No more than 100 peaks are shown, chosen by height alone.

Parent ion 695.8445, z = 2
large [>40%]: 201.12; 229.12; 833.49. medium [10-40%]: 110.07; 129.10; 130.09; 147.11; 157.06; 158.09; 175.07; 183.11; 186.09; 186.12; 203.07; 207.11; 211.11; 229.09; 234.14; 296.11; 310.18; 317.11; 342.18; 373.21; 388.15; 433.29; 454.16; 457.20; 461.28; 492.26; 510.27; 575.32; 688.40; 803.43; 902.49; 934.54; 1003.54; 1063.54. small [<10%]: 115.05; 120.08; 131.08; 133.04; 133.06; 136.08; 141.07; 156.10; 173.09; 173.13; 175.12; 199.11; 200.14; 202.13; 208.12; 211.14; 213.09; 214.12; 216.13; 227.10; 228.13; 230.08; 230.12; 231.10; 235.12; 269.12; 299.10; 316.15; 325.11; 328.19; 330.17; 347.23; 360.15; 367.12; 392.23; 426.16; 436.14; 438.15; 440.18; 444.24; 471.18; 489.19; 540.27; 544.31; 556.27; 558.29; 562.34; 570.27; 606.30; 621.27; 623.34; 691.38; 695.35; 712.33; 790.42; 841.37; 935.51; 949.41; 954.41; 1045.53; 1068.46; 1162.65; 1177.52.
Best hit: SDNATVDINNLSK
Confidence: 99%
Mods: none
Formula: C56H95N17O24
Share of listed intensity explained: 30%
Bonds covered: 10 of 12
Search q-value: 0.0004
Precursor neutral mass: 1389.674 Da
Ions assigned: 803.43: y7; 317.11: b3; 203.07: b2; 902.49: y8; 1003.54: y9; 234.14: y2; 575.32: y5; 688.40: y6; 147.11: y1; 129.10: y1-H2O; 388.15: b4; 175.07: a2; 342.18: internal INN; 457.20: internal DINN; 130.09: y1-NH3; 328.19: internal VDI; 347.23: y3; 299.10: b3-H2O; 471.18: b5-H2O; 558.29: y5-NH3; 360.15: a4; 316.15: internal TVD; 216.13: y2-H2O; 489.19: b5

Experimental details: Organisms in this study: Spodoptera frugiperda and Trichoplusia ni. Recorded for this sample: strain: Sf21; material: cells; extract: tryptic peptides, high pH reversed-phase prefractionated; method: MaxQuant Andromeda peak list, HCD FTMS. The peptides come from proteins digested with trypsin. Fragment peaks have been charge-reduced to 1+ wherever their charge could be determined.